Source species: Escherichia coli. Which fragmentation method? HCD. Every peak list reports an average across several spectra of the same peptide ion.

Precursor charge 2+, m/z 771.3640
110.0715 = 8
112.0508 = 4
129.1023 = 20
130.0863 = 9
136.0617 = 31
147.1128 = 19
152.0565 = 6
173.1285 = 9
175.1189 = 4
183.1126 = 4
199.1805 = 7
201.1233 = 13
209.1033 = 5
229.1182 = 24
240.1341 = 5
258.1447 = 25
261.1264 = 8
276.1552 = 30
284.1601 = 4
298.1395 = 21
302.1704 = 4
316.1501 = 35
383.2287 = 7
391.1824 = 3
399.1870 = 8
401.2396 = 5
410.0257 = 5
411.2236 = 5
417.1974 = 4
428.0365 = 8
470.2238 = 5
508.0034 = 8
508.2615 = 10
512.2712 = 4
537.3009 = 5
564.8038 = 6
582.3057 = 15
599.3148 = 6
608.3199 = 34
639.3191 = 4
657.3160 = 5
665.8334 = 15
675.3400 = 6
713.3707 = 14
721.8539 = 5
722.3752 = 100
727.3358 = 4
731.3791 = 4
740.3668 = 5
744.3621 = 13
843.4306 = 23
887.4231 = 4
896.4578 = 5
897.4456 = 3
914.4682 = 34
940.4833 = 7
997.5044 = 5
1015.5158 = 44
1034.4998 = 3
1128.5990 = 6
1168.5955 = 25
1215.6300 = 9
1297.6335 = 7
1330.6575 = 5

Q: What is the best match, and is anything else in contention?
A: IDSLTAVS[Phospho]RQDEK
Assignment confidence: 0.99
Lower-ranked matches: -

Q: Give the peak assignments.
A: 722.3752 = precursor-H3PO4^2, 1015.5158 = y9-H3PO4, 316.1501 = b3, 914.4682 = y8-H3PO4, 608.3199 = y11-H3PO4^2, 276.1552 = y2, 258.1447 = y2-H2O, 1168.5955 = b11-H3PO4, 229.1182 = b2, 843.4306 = y7-H3PO4, 298.1395 = b3-H2O, 129.1023 = y1-H2O, 147.1128 = y1, 665.8334 = y12-H3PO4^2, 744.3621 = y6-H3PO4, 201.1233 = a2, 508.2615 = y9-H3PO4^2, 130.0863 = y1-NH3, 1215.6300 = y11-H3PO4, 1297.6335 = b12-H3PO4, 1128.5990 = y10-H3PO4, 564.8038 = y10-H3PO4^2, 675.3400 = y5, 411.2236 = b4-H2O, 1330.6575 = y12-H3PO4, 417.1974 = int(DSLT), 284.1601 = int(SLT-H2O), 302.1704 = int(SLT), 512.2712 = b5-H2O, 391.1824 = y3